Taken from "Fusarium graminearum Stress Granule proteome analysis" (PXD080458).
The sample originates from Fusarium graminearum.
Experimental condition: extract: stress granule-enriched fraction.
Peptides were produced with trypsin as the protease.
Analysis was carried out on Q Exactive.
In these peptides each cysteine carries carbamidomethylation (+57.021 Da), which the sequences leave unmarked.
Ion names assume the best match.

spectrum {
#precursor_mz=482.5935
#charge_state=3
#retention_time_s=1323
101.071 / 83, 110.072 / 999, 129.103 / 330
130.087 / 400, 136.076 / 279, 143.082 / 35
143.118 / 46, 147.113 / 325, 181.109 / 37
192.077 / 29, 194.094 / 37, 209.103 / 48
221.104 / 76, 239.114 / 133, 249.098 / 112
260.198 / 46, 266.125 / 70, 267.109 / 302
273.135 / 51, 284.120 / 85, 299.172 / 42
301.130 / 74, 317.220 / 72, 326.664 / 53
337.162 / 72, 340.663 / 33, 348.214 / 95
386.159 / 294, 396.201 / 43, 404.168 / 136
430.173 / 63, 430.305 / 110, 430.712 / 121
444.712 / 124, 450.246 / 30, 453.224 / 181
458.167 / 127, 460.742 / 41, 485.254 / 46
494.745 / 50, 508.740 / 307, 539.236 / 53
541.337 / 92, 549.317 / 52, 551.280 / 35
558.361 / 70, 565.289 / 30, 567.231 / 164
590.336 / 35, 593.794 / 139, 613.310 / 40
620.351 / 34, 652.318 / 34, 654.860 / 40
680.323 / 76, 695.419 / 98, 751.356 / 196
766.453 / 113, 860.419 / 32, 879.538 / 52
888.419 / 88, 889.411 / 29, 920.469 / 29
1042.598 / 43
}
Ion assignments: y1 +K at 147.113, y2 +I at 260.198, y3 +G at 317.220, y4 +I at 430.305, y5 +Q at 558.361, y6 +H at 695.419, y6^2 at 348.214, y7 +A at 766.453, y8 +L at 879.538, y9 +Y at 1042.598, y10^2 +H at 590.336, y11^2 +E at 654.860, b2 +HE at 267.109, b3 +H at 404.168, b4 +Y at 567.231, b4^2 at 284.120, b5 +L at 680.323, b5^2 at 340.663, b6 +A at 751.356, b7 +H at 888.419, b7^2 at 444.712, b8^2 +Q at 508.740, b9^2 +I at 565.289, b10^2 +G at 593.794, y1-18 at 129.103, y1-17 at 130.087, y5-17 at 541.337, b2-18 at 249.098, b3-18 at 386.159, a2 at 239.114, a4 at 539.236, a5 at 652.318, a7 at 860.419, internal-AH-28 at 181.109, internal-AH at 209.103, internal-HQ at 266.125, internal-HY-28 at 273.135, internal-QIG at 299.172, internal-HY at 301.130, internal-AHQ at 337.162, internal-EHY at 430.173, internal-LAHQ at 450.246, internal-HYLA at 485.254, Q immonium at 101.071, H immonium at 110.072, Y immonium at 136.076
Best match: HEHYLAHQIGIK [0.99]
Modified residues: none | Theoretical neutral mass: 1444.7575 Da | Mass error: +0.8 ppm | Share of listed intensity explained: 85% | From protein: Sterol 24-C-methyltransferase ERG6A (FG02783.1, I1RGC4)